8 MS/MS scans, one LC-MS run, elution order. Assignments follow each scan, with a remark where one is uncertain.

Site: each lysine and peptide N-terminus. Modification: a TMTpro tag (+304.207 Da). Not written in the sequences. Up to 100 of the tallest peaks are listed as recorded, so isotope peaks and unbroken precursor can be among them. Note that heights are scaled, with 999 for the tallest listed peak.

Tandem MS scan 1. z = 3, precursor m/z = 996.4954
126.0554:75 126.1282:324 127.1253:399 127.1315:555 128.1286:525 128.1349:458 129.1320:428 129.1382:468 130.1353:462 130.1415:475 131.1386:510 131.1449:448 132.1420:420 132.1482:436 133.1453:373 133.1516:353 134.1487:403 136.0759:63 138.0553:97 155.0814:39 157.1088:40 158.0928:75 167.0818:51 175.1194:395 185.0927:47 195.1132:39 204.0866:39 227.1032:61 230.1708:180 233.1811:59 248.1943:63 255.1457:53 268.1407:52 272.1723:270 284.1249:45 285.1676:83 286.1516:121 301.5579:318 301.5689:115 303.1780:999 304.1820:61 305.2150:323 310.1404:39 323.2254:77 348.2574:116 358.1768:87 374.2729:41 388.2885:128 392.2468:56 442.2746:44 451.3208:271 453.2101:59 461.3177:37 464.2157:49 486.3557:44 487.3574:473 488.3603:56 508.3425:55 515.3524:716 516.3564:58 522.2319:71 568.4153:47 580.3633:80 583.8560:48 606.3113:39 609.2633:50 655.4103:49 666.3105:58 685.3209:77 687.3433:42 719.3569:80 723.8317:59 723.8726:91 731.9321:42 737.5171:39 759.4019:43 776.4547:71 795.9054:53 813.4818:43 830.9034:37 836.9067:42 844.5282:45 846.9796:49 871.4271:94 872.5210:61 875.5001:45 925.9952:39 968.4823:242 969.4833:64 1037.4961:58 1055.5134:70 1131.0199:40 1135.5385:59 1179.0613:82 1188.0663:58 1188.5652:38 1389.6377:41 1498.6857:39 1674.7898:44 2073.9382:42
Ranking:
- PLPPYPT[Phospho]EPSSPERSPPSPATDQR | 45%
- PLPPYPTEPSS[Phospho]PERSPPSPATDQR | 30%
- PLPPYPTEPS[Phospho]SPERSPPSPATDQR | 10%
The site of the modification is ambiguous.
From protein: Capping protein, Arp2/3 and myosin-I linker protein 2 (Carmil2, Q3V3V9)
Residues: 1267-1290
Assigned peaks, assuming the first: 175.1194 -> y(1), 303.1780 -> y(2), 687.3433 -> y(6), 871.4271 -> y(8), 968.4823 -> y(9), 1055.5134 -> y(10), 606.3113 -> y(11)^2, 719.3569 -> y(13)^2, 515.3524 -> b(2), 872.5210 -> b(5), 157.1088 -> y(1)-H2O, 158.0928 -> y(1)-NH3, 285.1676 -> y(2)-H2O, 286.1516 -> y(2)-NH3, 1037.4961 -> y(10)-H2O, 1188.0663 -> y(22)-H3PO4^2, 374.2729 -> a(1), 487.3574 -> a(2), 844.5282 -> a(5), 167.0818 -> int PS-H2O, 185.0927 -> int PS, 195.1132 -> int PP, 227.1032 -> int EP, 358.1768 -> int PPY, 136.0759 -> Imm-Y, 305.2150 -> whole tag, 126.1282 -> reporter ion, 127.1253 -> reporter ion, 127.1315 -> reporter ion, 128.1286 -> reporter ion, 128.1349 -> reporter ion, 129.1320 -> reporter ion, 129.1382 -> reporter ion, 130.1353 -> reporter ion, 130.1415 -> reporter ion, 131.1386 -> reporter ion, 131.1449 -> reporter ion, 132.1420 -> reporter ion, 132.1482 -> reporter ion, 133.1453 -> reporter ion, 133.1516 -> reporter ion, 134.1487 -> reporter ion, 304.1820 -> y(2) M+1, 488.3603 -> a(2) M+1, 516.3564 -> b(2) M+1, 969.4833 -> y(9) M+1, 1188.5652 -> y(22)-H3PO4^2 M+1

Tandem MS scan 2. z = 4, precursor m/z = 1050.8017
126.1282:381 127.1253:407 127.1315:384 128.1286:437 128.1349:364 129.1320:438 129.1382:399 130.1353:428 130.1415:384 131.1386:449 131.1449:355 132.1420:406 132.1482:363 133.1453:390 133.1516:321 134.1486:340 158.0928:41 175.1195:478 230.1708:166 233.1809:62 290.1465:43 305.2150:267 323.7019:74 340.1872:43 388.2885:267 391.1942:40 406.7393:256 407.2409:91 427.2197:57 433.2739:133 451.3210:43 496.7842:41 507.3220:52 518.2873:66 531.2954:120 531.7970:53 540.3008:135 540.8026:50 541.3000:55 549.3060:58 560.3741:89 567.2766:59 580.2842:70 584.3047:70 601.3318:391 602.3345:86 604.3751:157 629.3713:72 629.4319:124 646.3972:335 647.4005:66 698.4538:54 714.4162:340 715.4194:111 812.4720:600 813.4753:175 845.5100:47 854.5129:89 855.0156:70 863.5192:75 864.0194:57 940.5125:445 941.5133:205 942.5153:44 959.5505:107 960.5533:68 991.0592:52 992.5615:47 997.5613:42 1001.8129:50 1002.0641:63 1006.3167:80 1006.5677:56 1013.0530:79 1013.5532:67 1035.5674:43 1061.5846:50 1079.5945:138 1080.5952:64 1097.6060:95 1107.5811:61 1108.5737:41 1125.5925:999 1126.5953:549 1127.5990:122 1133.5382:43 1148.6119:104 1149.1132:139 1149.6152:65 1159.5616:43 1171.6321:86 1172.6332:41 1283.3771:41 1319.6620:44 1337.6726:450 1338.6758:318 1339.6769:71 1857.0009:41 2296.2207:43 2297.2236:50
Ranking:
- QGRPS[Phospho]PTSPVKPSS[Phospho]PASKPDGQPELPLTDR as its M+1 isotope | 45%
- QGRPS[Phospho]PTS[Phospho]PVKPSSPASKPDGQPELPLTDR as its M+1 isotope | 25%
- QGRPS[Phospho]PTSPVKPS[Phospho]SPASKPDGQPELPLTDR as its M+1 isotope | 15%
- QGRPS[Phospho]PT[Phospho]SPVKPSSPASKPDGQPELPLTDR as its M+1 isotope | 5%
The site of the modification is ambiguous.
From protein: CRK SH3-binding GNRP (Rapgef1, Q3UHC1)
Residues: 226-255
Assigned peaks, assuming the first: 175.1195 -> y(1), 290.1465 -> y(2), 391.1942 -> y(3), 601.3318 -> y(5), 714.4162 -> y(6), 940.5125 -> y(8), 1125.5925 -> y(10), 1337.6726 -> y(12), 1857.0009 -> y(14), 1013.0530 -> y(16)^2, 433.2739 -> b(1), 646.3972 -> b(3), 323.7019 -> b(3)^2, 158.0928 -> y(1)-NH3, 584.3047 -> y(5)-NH3, 1107.5811 -> y(10)-H2O, 1319.6620 -> y(12)-H2O, 629.3713 -> b(3)-NH3, 812.4720 -> b(5)-H3PO4, 406.7393 -> b(5)-H3PO4^2, 1097.6060 -> b(8)-H3PO4, 549.3060 -> b(8)-H3PO4^2, 863.5192 -> b(11)-H3PO4^2, 340.1872 -> int PEL, 427.2197 -> int PLTD, 629.4319 -> int PVK, 305.2150 -> whole tag, 126.1282 -> reporter ion, 127.1253 -> reporter ion, 127.1315 -> reporter ion, 128.1286 -> reporter ion, 128.1349 -> reporter ion, 129.1320 -> reporter ion, 129.1382 -> reporter ion, 130.1353 -> reporter ion, 130.1415 -> reporter ion, 131.1386 -> reporter ion, 131.1449 -> reporter ion, 132.1420 -> reporter ion, 132.1482 -> reporter ion, 133.1453 -> reporter ion, 133.1516 -> reporter ion, 134.1486 -> reporter ion, 407.2409 -> b(5)-H3PO4^2 M+1, 602.3345 -> y(5) M+1, 647.4005 -> b(3) M+1, 715.4194 -> y(6) M+1, 813.4753 -> b(5)-H3PO4 M+1, 864.0194 -> b(11)-H3PO4^2 M+1, 941.5133 -> y(8) M+1, 942.5153 -> y(8) M+2, 1013.5532 -> y(16)^2 M+1, 1126.5953 -> y(10) M+1, 1127.5990 -> y(10) M+2, 1338.6758 -> y(12) M+1, 1339.6769 -> y(12) M+2

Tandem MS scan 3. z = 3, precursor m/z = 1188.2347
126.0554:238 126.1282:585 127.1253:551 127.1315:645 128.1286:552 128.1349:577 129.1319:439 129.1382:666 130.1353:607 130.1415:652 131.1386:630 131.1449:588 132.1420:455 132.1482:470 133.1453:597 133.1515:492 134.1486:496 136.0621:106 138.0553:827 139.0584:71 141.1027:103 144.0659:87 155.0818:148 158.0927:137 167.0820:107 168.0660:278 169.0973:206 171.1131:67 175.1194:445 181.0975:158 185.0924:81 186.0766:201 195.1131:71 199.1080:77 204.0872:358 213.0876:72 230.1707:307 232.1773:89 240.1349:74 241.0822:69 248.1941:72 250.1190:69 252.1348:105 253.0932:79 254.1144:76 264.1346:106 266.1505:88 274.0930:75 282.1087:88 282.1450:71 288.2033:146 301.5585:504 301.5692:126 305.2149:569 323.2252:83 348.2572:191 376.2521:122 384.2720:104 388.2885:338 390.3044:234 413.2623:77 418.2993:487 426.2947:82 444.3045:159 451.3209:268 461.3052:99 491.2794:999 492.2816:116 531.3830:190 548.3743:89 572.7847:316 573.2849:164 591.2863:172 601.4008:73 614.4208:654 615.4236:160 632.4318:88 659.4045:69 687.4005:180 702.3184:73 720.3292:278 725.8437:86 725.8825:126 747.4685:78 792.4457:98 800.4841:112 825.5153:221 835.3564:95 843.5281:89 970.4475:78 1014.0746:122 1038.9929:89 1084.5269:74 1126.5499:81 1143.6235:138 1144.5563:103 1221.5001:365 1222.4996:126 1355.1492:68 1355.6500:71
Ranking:
- LLT[Phospho]PNPGYGTQVGTSPAPTT[Phospho]PTEEEDLRR as its M+1 isotope | 30%
- LLT[Phospho]PNPGYGTQVGTS[Phospho]PAPTTPTEEEDLRR as its M+1 isotope | 25%
- LLT[Phospho]PNPGY[Phospho]GTQVGTSPAPTTPTEEEDLRR as its M+1 isotope | 15%
- LLT[Phospho]PNPGYGT[Phospho]QVGTSPAPTTPTEEEDLRR as its M+1 isotope | 10%
The site of the modification is ambiguous.
Assigned peaks, assuming the first: 175.1194 -> y(1), 444.3045 -> y(3), 1144.5563 -> y(9), 572.7847 -> y(9)^2, 418.2993 -> b(1), 531.3830 -> b(2), 158.0927 -> y(1)-NH3, 426.2947 -> y(3)-H2O, 1126.5499 -> y(9)-H2O, 614.4208 -> b(3)-H3PO4, 825.5153 -> b(5)-H3PO4, 390.3044 -> a(1), 266.1505 -> int PAP, 305.2149 -> whole tag, 126.1282 -> reporter ion, 127.1253 -> reporter ion, 127.1315 -> reporter ion, 128.1286 -> reporter ion, 128.1349 -> reporter ion, 129.1319 -> reporter ion, 129.1382 -> reporter ion, 130.1353 -> reporter ion, 130.1415 -> reporter ion, 131.1386 -> reporter ion, 131.1449 -> reporter ion, 132.1420 -> reporter ion, 132.1482 -> reporter ion, 133.1453 -> reporter ion, 133.1515 -> reporter ion, 134.1486 -> reporter ion, 573.2849 -> y(9)^2 M+1, 615.4236 -> b(3)-H3PO4 M+1

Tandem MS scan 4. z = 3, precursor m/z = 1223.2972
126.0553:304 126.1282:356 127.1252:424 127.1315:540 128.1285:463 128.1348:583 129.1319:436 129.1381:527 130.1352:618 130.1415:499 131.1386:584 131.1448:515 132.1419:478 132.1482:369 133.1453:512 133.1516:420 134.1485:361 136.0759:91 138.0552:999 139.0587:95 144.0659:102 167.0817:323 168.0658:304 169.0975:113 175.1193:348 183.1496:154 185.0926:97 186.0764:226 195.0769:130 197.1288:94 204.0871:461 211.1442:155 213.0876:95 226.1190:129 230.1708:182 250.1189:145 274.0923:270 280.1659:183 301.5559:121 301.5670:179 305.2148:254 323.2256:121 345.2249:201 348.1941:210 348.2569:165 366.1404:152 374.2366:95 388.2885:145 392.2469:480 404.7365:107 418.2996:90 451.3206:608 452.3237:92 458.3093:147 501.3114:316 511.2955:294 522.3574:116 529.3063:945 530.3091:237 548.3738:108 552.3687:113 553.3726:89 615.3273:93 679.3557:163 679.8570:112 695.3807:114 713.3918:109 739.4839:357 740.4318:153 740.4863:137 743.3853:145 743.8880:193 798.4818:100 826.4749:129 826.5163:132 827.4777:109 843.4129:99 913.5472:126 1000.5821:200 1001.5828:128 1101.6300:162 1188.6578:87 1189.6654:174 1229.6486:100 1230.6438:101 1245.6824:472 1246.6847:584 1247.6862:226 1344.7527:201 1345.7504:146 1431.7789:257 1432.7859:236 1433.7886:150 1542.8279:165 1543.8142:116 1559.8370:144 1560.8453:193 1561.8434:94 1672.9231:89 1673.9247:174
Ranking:
- SHPSLSTTNQQMS[Phospho]PIIQSVGSTSSSPALLGIR as its M+2 isotope | 99%
Mods: phosphorylation on S13
Elemental formula: C146[13C]7H259N42[15N]2O55PS
Intensity explained: 74%
From protein: Plakophilin-4 (Pkp4, Q68FH0)
Residues: 1024-1055
Order taken from the database: P3-S4, S6-N9, M12-I15, P26-L28, G30-I31
Assigned peaks: 175.1193 -> y(1), 345.2249 -> y(3), 458.3093 -> y(4), 739.4839 -> y(7), 826.5163 -> y(8), 913.5472 -> y(9), 1000.5821 -> y(10), 1101.6300 -> y(11), 1188.6578 -> y(12), 1245.6824 -> y(13), 1344.7527 -> y(14), 1431.7789 -> y(15), 1559.8370 -> y(16), 1672.9231 -> y(17), 392.2469 -> b(1), 529.3063 -> b(2), 713.3918 -> b(4), 826.4749 -> b(5), 1229.6486 -> b(9), 615.3273 -> b(9)^2, 679.3557 -> b(10)^2, 743.3853 -> b(11)^2, 1542.8279 -> y(16)-NH3, 511.2955 -> b(2)-H2O, 695.3807 -> b(4)-H2O, 348.1941 -> b(4)-H2O^2, 404.7365 -> b(5)-H2O^2, 843.4129 -> b(13)-H3PO4^2, 501.3114 -> a(2), 798.4818 -> a(5), 167.0817 -> int PS-H2O, 169.0975 -> int PA, 183.1496 -> int PI-CO, 185.0926 -> int PS, 211.1442 -> int PI, 305.2148 -> whole tag, 126.1282 -> reporter ion, 127.1252 -> reporter ion, 127.1315 -> reporter ion, 128.1285 -> reporter ion, 128.1348 -> reporter ion, 129.1319 -> reporter ion, 129.1381 -> reporter ion, 130.1352 -> reporter ion, 130.1415 -> reporter ion, 131.1386 -> reporter ion, 131.1448 -> reporter ion, 132.1419 -> reporter ion, 132.1482 -> reporter ion, 133.1453 -> reporter ion, 133.1516 -> reporter ion, 134.1485 -> reporter ion, 530.3091 -> b(2) M+1, 679.8570 -> b(10)^2 M+1, 740.4863 -> y(7) M+1, 743.8880 -> b(11)^2 M+1, 827.4777 -> b(5) M+1, 1001.5828 -> y(10) M+1, 1189.6654 -> y(12) M+1, 1230.6438 -> b(9) M+1, 1246.6847 -> y(13) M+1, 1247.6862 -> y(13) M+2, 1345.7504 -> y(14) M+1, 1432.7859 -> y(15) M+1, 1433.7886 -> y(15) M+2, 1560.8453 -> y(16) M+1, 1561.8434 -> y(16) M+2, 1673.9247 -> y(17) M+1

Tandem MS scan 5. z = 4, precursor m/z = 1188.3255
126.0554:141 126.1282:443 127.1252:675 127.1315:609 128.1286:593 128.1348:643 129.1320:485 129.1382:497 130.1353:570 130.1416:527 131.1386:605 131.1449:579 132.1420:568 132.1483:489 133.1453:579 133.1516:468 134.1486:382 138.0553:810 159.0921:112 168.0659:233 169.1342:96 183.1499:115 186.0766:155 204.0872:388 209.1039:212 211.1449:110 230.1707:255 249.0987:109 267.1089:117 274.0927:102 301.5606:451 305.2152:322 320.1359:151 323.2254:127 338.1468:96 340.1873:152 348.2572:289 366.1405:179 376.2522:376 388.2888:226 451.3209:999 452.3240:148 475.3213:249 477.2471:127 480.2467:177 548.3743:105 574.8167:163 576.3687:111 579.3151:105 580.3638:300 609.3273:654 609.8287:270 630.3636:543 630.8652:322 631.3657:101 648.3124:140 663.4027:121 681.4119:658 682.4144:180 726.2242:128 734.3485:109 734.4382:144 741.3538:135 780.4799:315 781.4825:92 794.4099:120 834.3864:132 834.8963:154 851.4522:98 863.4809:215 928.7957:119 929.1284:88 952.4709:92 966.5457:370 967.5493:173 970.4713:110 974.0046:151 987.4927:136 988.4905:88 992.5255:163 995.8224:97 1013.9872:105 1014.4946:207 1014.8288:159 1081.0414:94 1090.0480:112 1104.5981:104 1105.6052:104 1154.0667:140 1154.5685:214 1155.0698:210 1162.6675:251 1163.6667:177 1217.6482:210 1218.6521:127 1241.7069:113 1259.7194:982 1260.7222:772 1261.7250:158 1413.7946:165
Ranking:
- AVTSAEERS[Phospho]PSWISASMTEPLEHAEGVAT[Phospho]PPVGEVTEK as its M+2 isotope | 95%
Mods: phosphorylation on S9 and phosphorylation on T29
Elemental formula: C187[13C]14H323N47[15N]4O74P2S
Intensity explained: 81%
From protein: A-kinase anchor protein 12 (Akap12, Q9WTQ5)
Residues: 882-919
Order taken from the database: S9-T29, P31-V32, G33-E34
Assigned peaks: 451.3209 -> y(1), 580.3638 -> y(2), 681.4119 -> y(3), 780.4799 -> y(4), 966.5457 -> y(6), 1162.6675 -> y(8), 1259.7194 -> y(9), 630.3636 -> y(9)^2, 376.2522 -> b(1), 475.3213 -> b(2), 576.3687 -> b(3), 663.4027 -> b(4), 734.4382 -> b(5), 863.4809 -> b(6), 992.5255 -> b(7), 574.8167 -> b(8)^2, 1241.7069 -> y(9)-H2O, 1413.7946 -> y(11)-H3PO4, 1217.6482 -> b(9)-H3PO4, 609.3273 -> b(9)-H3PO4^2, 741.3538 -> b(11)-H2O^2, 794.4099 -> b(12)-H3PO4^2, 834.3864 -> b(12)-H2O^2, 1013.9872 -> b(16)-NH3^2, 1154.0667 -> b(19)-H3PO4^2, 348.2572 -> a(1), 548.3743 -> a(3), 183.1499 -> int PL-CO, 209.1039 -> int HA, 211.1449 -> int PL, 249.0987 -> int EH-H2O, 267.1089 -> int EH, 320.1359 -> int EHA-H2O, 338.1468 -> int EHA, 340.1873 -> int EPL, 477.2471 -> int PLEH, 480.2467 -> int PPVGE, 579.3151 -> int PPVGEV, 159.0921 -> Imm-W, 305.2152 -> whole tag, 126.1282 -> reporter ion, 127.1252 -> reporter ion, 127.1315 -> reporter ion, 128.1286 -> reporter ion, 128.1348 -> reporter ion, 129.1320 -> reporter ion, 129.1382 -> reporter ion, 130.1353 -> reporter ion, 130.1416 -> reporter ion, 131.1386 -> reporter ion, 131.1449 -> reporter ion, 132.1420 -> reporter ion, 132.1483 -> reporter ion, 133.1453 -> reporter ion, 133.1516 -> reporter ion, 134.1486 -> reporter ion, 452.3240 -> y(1) M+1, 609.8287 -> b(9)-H3PO4^2 M+1, 630.8652 -> y(9)^2 M+1, 631.3657 -> y(9)^2 M+2, 682.4144 -> y(3) M+1, 781.4825 -> y(4) M+1, 967.5493 -> y(6) M+1, 1014.4946 -> b(16)-NH3^2 M+1, 1154.5685 -> b(19)-H3PO4^2 M+1, 1155.0698 -> b(19)-H3PO4^2 M+2, 1163.6667 -> y(8) M+1, 1218.6521 -> b(9)-H3PO4 M+1, 1260.7222 -> y(9) M+1, 1261.7250 -> y(9) M+2

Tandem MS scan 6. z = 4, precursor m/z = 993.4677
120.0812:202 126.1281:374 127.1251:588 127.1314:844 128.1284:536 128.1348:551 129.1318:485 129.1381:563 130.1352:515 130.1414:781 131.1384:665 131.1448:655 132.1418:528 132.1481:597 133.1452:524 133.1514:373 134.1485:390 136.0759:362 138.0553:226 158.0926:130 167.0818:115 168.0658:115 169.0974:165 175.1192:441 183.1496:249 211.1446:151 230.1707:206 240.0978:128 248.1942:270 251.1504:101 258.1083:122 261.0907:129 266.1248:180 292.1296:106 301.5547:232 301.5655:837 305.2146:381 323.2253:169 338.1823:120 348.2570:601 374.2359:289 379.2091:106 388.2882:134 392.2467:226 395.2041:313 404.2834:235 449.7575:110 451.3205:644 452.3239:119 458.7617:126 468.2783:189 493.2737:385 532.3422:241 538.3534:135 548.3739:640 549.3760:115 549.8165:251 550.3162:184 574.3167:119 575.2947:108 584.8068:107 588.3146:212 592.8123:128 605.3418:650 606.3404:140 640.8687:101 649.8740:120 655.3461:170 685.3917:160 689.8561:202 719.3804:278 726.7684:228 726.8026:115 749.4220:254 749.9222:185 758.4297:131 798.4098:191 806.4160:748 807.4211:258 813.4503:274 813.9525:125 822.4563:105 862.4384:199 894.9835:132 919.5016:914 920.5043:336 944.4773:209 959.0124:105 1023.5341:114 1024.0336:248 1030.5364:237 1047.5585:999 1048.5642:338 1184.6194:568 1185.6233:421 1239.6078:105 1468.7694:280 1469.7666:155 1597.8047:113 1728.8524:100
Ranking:
- S[Phospho]AESVRS[Phospho]LLSAQQYQEMEGNLHQLSNPLGYR as its M+1 isotope | 50%
- SAES[Phospho]VRS[Phospho]LLSAQQYQEMEGNLHQLSNPLGYR as its M+1 isotope | 30%
- S[Phospho]AES[Phospho]VRSLLSAQQYQEMEGNLHQLSNPLGYR as its M+1 isotope | 10%
- SAES[Phospho]VRS[Phospho]LLSAQQYQ[Deamidated]EMEGNLHQLSNPLGYR | 5%
From protein: Prickle-like protein 2 (Prickle2, Q80Y24)
Residues: 602-632
Assigned peaks, assuming the first: 175.1192 -> y(1), 338.1823 -> y(2), 395.2041 -> y(3), 605.3418 -> y(5), 719.3804 -> y(6), 806.4160 -> y(7), 919.5016 -> y(8), 1047.5585 -> y(9), 1184.6194 -> y(10), 592.8123 -> y(10)^2, 1468.7694 -> y(13), 1597.8047 -> y(14), 1728.8524 -> y(15), 158.0926 -> y(1)-NH3, 588.3146 -> y(5)-NH3, 1030.5364 -> y(9)-NH3, 574.3167 -> b(3)-H3PO4, 458.7617 -> b(6)-H3PO4^2, 655.3461 -> b(9)-H3PO4^2, 798.4098 -> b(12)-H3PO4^2, 862.4384 -> b(13)-H3PO4^2, 379.2091 -> int LHQ, 136.0759 -> Imm-Y, 305.2146 -> whole tag, 126.1281 -> reporter ion, 127.1251 -> reporter ion, 127.1314 -> reporter ion, 128.1284 -> reporter ion, 128.1348 -> reporter ion, 129.1318 -> reporter ion, 129.1381 -> reporter ion, 130.1352 -> reporter ion, 130.1414 -> reporter ion, 131.1384 -> reporter ion, 131.1448 -> reporter ion, 132.1418 -> reporter ion, 132.1481 -> reporter ion, 133.1452 -> reporter ion, 133.1514 -> reporter ion, 134.1485 -> reporter ion, 606.3404 -> y(5) M+1, 807.4211 -> y(7) M+1, 920.5043 -> y(8) M+1, 1048.5642 -> y(9) M+1, 1185.6233 -> y(10) M+1, 1469.7666 -> y(13) M+1

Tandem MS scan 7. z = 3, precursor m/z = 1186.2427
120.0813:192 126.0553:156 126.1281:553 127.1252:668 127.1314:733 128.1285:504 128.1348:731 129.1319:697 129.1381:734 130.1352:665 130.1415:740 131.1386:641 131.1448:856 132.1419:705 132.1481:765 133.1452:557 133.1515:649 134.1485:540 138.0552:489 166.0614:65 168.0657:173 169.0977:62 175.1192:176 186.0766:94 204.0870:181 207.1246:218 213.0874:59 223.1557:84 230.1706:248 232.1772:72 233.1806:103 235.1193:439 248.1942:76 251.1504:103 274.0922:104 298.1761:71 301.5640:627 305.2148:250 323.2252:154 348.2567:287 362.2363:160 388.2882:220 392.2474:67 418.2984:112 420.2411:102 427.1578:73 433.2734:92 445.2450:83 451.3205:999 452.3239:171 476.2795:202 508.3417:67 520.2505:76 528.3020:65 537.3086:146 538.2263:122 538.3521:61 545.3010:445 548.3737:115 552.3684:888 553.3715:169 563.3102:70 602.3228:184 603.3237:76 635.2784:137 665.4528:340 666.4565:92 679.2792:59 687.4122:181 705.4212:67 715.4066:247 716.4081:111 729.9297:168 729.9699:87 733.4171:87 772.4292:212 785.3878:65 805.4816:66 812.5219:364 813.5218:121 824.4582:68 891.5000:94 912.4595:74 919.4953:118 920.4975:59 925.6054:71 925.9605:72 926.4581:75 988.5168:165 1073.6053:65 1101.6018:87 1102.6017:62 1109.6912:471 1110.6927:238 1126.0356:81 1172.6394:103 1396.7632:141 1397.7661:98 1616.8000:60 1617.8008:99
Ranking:
- GNS[Phospho]GLGFSIAGGT[Phospho]DNPHIGDDPSIFITK as its M+1 isotope | 95%
Mods: phosphorylation on S3 and phosphorylation on T13
Elemental formula: C138[13C]14H239N35[15N]4O54P2
Intensity explained: 71%
Order taken from the database: S3-I18, G19-D21, P22-S23
Assigned peaks: 451.3205 -> y(1), 552.3684 -> y(2), 665.4528 -> y(3), 812.5219 -> y(4), 925.6054 -> y(5), 1109.6912 -> y(7), 1396.7632 -> y(10), 362.2363 -> b(1), 476.2795 -> b(2), 1126.0356 -> y(18)-NH3^2, 545.3010 -> b(3)-H3PO4, 602.3228 -> b(4)-H3PO4, 715.4066 -> b(5)-H3PO4, 772.4292 -> b(6)-H3PO4, 919.4953 -> b(7)-H3PO4, 298.1761 -> int PSI, 445.2450 -> int PSIF, 520.2505 -> int PHIGD, 635.2784 -> int PHIGDD, 120.0813 -> Imm-F, 305.2148 -> whole tag, 126.1281 -> reporter ion, 127.1252 -> reporter ion, 127.1314 -> reporter ion, 128.1285 -> reporter ion, 128.1348 -> reporter ion, 129.1319 -> reporter ion, 129.1381 -> reporter ion, 130.1352 -> reporter ion, 130.1415 -> reporter ion, 131.1386 -> reporter ion, 131.1448 -> reporter ion, 132.1419 -> reporter ion, 132.1481 -> reporter ion, 133.1452 -> reporter ion, 133.1515 -> reporter ion, 134.1485 -> reporter ion, 452.3239 -> y(1) M+1, 553.3715 -> y(2) M+1, 603.3237 -> b(4)-H3PO4 M+1, 666.4565 -> y(3) M+1, 716.4081 -> b(5)-H3PO4 M+1, 813.5218 -> y(4) M+1, 920.4975 -> b(7)-H3PO4 M+1, 1110.6927 -> y(7) M+1, 1397.7661 -> y(10) M+1

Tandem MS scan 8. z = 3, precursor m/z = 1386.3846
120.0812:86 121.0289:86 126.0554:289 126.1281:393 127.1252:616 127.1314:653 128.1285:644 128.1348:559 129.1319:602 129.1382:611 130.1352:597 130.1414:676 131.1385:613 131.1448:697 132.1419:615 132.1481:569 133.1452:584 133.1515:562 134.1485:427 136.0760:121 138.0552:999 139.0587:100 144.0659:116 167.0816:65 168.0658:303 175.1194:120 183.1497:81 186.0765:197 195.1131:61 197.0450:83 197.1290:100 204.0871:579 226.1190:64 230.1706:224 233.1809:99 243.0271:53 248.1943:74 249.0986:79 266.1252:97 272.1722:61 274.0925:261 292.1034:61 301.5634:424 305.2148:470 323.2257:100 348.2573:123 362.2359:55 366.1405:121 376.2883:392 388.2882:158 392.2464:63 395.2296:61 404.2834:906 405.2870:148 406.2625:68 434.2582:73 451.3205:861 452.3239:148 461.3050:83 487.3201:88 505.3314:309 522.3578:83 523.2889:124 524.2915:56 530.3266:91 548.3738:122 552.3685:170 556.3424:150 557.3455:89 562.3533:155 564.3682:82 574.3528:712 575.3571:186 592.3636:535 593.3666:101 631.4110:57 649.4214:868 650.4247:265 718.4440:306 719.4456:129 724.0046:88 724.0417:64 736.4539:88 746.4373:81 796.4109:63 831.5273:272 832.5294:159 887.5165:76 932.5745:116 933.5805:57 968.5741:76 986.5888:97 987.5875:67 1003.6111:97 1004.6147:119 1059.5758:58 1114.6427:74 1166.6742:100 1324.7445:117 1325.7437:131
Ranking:
- VTSPPTVQSTISSS[Phospho]PIHQLSSTIGTYATLS[Phospho]PTK as its M+2 isotope | 20%
- VTSPPTVQS[Phospho]TISSSPIHQLSSTIGTYATLS[Phospho]PTK as its M+2 isotope | 15%
- VTSPPTVQSTISSSPIHQLS[Phospho]STIGTYATLS[Phospho]PTK as its M+2 isotope | 15%
- VTSPPTVQSTISSSPIHQLSS[Phospho]TIGTYATLS[Phospho]PTK as its M+2 isotope | 10%
The site of the modification is ambiguous.
Assigned peaks, assuming the first: 451.3205 -> y(1), 552.3685 -> y(2), 649.4214 -> y(3), 404.2834 -> b(1), 505.3314 -> b(2), 592.3636 -> b(3), 887.5165 -> b(6), 986.5888 -> b(7), 1114.6427 -> b(8), 631.4110 -> y(3)-H2O, 718.4440 -> y(4)-H3PO4, 831.5273 -> y(5)-H3PO4, 932.5745 -> y(6)-H3PO4, 1003.6111 -> y(7)-H3PO4, 1166.6742 -> y(8)-H3PO4, 1324.7445 -> y(10)-H3PO4, 487.3201 -> b(2)-H2O, 574.3528 -> b(3)-H2O, 968.5741 -> b(7)-H2O, 376.2883 -> a(1), 564.3682 -> a(3), 195.1131 -> int PP, 266.1252 -> int HQ, 395.2296 -> int PPTV, 523.2889 -> int PPTVQ, 136.0760 -> Imm-Y, 305.2148 -> whole tag, 126.1281 -> reporter ion, 127.1252 -> reporter ion, 127.1314 -> reporter ion, 128.1285 -> reporter ion, 128.1348 -> reporter ion, 129.1319 -> reporter ion, 129.1382 -> reporter ion, 130.1352 -> reporter ion, 130.1414 -> reporter ion, 131.1385 -> reporter ion, 131.1448 -> reporter ion, 132.1419 -> reporter ion, 132.1481 -> reporter ion, 133.1452 -> reporter ion, 133.1515 -> reporter ion, 134.1485 -> reporter ion, 405.2870 -> b(1) M+1, 452.3239 -> y(1) M+1, 524.2915 -> int PPTVQ M+1, 575.3571 -> b(3)-H2O M+1, 593.3666 -> b(3) M+1, 650.4247 -> y(3) M+1, 719.4456 -> y(4)-H3PO4 M+1, 832.5294 -> y(5)-H3PO4 M+1, 933.5805 -> y(6)-H3PO4 M+1, 987.5875 -> b(7) M+1, 1004.6147 -> y(7)-H3PO4 M+1, 1325.7437 -> y(10)-H3PO4 M+1

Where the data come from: The biological source of the sample is Mus musculus. Sample details: material: brain. The proteins had been digested by trypsin. Instrument and fragmentation method: Q Exactive HF, HCD.